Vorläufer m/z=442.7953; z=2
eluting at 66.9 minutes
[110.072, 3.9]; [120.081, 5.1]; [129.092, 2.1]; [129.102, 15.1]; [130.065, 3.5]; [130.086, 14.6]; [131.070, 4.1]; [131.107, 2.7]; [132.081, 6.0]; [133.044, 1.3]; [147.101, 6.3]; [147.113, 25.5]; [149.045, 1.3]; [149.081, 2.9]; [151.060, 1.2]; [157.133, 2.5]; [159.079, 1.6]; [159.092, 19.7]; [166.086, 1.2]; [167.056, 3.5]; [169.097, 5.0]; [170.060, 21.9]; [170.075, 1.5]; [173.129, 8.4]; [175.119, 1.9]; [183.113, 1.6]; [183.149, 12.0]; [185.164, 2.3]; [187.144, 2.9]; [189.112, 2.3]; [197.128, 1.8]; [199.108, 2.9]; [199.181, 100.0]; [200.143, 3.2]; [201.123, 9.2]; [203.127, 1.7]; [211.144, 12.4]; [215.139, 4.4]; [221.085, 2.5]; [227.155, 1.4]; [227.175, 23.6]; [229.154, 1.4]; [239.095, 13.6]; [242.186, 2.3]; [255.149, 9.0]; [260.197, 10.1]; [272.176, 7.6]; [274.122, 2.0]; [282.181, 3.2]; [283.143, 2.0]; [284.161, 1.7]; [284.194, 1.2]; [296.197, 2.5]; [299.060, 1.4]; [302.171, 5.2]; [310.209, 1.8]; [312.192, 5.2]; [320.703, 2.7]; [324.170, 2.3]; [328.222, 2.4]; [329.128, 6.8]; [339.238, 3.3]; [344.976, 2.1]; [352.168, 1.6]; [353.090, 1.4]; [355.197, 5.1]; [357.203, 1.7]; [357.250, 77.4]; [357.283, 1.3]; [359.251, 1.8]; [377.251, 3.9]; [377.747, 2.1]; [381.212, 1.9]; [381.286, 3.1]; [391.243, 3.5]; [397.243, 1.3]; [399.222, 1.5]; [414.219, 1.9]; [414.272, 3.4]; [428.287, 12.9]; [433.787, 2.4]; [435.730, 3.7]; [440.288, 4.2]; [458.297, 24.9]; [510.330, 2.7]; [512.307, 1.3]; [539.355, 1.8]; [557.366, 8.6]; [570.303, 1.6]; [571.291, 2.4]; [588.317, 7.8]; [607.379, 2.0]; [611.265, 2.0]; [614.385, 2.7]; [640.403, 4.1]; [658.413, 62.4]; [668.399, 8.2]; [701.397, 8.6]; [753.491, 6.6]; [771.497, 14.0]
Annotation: {"147.113": "y1 +K", "260.197": "y2 +I", "357.250": "y3 +P", "458.297": "y4 +T", "557.366": "y5 +V", "658.413": "y6 +T", "771.497": "y7 +L", "227.175": "b2 +LL", "328.222": "b3 +T", "129.102": "y1-H2O", "130.086": "y1-NH3", "242.186": "y2-H2O", "339.238": "y3-H2O", "440.288": "y4-H2O", "539.355": "y5-H2O", "640.403": "y6-H2O", "320.703": "y6-H2O++", "753.491": "y7-H2O", "377.251": "y7-H2O++", "310.209": "b3-H2O", "510.330": "b5-H2O", "607.379": "b6-H2O", "199.181": "a2", "433.787": "prec-H2O++", "173.129": "int(TV-CO)", "183.113": "int(TV-H2O)", "183.149": "int(PI-CO)", "187.144": "int(LT-CO)", "197.128": "int(LT-H2O)", "199.108": "int(TP)", "201.123": "int(TV)", "211.144": "int(PI)", "215.139": "int(LT)", "284.161": "int(TVT-H2O)", "302.171": "int(TVT)", "312.192": "int(TPI)", "399.222": "int(TVTP)"}
Putative peptide: LLTVTPIK (confident)
Modified residues: none
Elemental formula: C42H77N9O11
Calculated mass: 883.5743 Da
Precursor error: +2.0 ppm
Explained intensity: 66%
Backbone bonds with an ion: 7 of 7
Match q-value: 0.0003
Protein's organism: Chlamydomonas reinhardtii
Neutral mass: 883.576 Da
Cleavage: one end was not made by the enzyme
Residues whose order the peaks leave open: none

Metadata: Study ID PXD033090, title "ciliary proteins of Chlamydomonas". The origin of the sample is Chlamydomonas reinhardtii. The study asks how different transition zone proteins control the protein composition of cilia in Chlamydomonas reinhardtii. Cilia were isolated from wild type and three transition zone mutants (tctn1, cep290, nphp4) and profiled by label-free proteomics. Sample details: strain: 21gr (CC-1690, mt+); genotype: wild type; material: cilia. Proteolysis: trypsin. The spectra come from Q Exactive HF, and fragmentation was by HCD.